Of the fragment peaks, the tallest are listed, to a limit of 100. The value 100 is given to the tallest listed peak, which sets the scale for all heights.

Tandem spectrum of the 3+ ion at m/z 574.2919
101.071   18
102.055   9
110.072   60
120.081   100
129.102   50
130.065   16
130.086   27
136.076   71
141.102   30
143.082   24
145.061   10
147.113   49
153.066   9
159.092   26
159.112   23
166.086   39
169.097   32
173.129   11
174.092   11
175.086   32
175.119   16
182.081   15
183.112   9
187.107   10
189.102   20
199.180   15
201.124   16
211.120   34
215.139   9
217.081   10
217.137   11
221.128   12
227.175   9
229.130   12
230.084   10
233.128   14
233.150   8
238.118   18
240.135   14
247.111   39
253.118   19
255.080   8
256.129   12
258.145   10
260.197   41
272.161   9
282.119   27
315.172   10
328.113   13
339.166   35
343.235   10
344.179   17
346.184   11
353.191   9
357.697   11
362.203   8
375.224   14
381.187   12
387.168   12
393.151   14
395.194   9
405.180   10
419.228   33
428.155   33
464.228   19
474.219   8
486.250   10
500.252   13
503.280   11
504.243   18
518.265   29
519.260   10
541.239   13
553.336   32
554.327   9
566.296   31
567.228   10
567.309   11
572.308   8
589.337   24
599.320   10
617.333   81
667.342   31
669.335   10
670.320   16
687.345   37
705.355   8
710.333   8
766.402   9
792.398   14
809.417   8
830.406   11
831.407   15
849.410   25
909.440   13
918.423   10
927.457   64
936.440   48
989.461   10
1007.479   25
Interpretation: VM(+15.99)VTGLPASGSW(+15.99)QDLK
Confidence in the match: 0.90
Competing matches: none in contention
Modified residues: oxidation on M2 and oxidation on W12
Chemical formula: C75H121N19O25S
Monoisotopic mass: 1719.8502 Da
Matched intensity: 35%
Bond coverage: 11 of 15
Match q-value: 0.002
Protein match: LD40489p (SF2, Q9V3W7)
Organism: Drosophila melanogaster
Observed mass: 1719.854 Da
Order not fixed by the main ion series: V1-M2, V3-G5, G10-S11
What each peak is: {"101.071": "Q immonium", "129.102": "y1-H2O", "130.086": "y1-NH3", "147.113": "y1", "159.092": "W immonium", "183.112": "b2-CH4SO", "238.118": "internal PAS-H2O", "240.135": "internal VTG-H2O", "247.111": "b2", "256.129": "internal PAS", "258.145": "internal VTG", "260.197": "y2", "272.161": "internal TGL", "344.179": "y5-H2O^2", "375.224": "y3", "405.180": "internal M(+15.99)VTG", "503.280": "y4", "504.243": "b5", "553.336": "b6-CH4SO", "589.337": "a6", "599.320": "b6-H2O", "617.333": "b6", "687.345": "y5-H2O", "705.355": "y5", "831.407": "y7-H2O", "849.410": "y7", "918.423": "y8-H2O", "936.440": "y8", "989.461": "y9-H2O", "1007.479": "y9"}

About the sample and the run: The sample was prepared from Drosophila melanogaster. Protease used: trypsin. MS2 spectra: HCD, acquired on Q Exactive.